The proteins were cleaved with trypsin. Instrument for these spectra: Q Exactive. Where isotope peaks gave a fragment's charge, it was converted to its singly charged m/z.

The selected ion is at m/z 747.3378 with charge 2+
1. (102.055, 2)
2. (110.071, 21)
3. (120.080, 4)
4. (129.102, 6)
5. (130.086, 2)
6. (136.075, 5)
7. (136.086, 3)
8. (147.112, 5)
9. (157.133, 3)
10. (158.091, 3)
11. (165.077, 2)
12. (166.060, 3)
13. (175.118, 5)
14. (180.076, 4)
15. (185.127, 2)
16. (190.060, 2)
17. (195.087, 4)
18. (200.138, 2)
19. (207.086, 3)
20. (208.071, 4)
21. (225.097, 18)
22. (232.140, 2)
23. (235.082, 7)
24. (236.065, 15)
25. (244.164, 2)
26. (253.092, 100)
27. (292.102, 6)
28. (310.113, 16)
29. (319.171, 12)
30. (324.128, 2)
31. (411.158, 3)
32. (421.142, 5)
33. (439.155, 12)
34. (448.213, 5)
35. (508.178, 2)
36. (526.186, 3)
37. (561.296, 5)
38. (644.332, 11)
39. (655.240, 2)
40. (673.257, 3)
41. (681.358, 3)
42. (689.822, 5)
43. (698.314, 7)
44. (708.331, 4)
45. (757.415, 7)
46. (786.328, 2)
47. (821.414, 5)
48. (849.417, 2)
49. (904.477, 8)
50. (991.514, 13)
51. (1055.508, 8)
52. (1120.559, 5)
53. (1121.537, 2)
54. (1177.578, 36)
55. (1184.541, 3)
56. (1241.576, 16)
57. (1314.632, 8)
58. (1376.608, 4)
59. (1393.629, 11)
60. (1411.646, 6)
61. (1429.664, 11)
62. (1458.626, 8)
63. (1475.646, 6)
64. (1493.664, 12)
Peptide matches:
1. DHGESFLM[+15.9949]LESGR	almost certain, 99%
Mods: oxidation on M8 | Molecular formula: C62H96N18O23S | Precursor mass error: -0.4 ppm | Intensity explained: 73% | Observed mass: 1492.661 Da
Annotated peaks: 253.092 [b2]; 1177.578 [y11-CH4SO]; 110.071 [imm. H]; 225.097 [a2]; 1241.576 [y11]; 310.113 [b3]; 991.514 [y9-CH4SO]; 1493.664 [p]; 439.155 [b4]; 319.171 [y3]; 644.332 [y6-CH4SO]; 1314.632 [y12-CH4SO]; 1055.508 [y9]; 757.415 [y7-CH4SO]; 235.082 [b2-H2O]; 292.102 [b3-H2O]; 175.118 [y1]; 561.296 [y5]; 448.213 [y4]; 689.822 [y12++]; 421.142 [b4-H2O]; 1120.559 [y10-CH4SO]; 821.414 [y7]; 708.331 [y6]; 120.080 [imm. F]; 195.087 [int HG]; 673.257 [b6]; 158.091 [y1-NH3]; 411.158 [a4]; 526.186 [b5]; 508.178 [b5-H2O]; 655.240 [b6-H2O]; 102.055 [imm. E]; 232.140 [y2]; 324.128 [int HGE]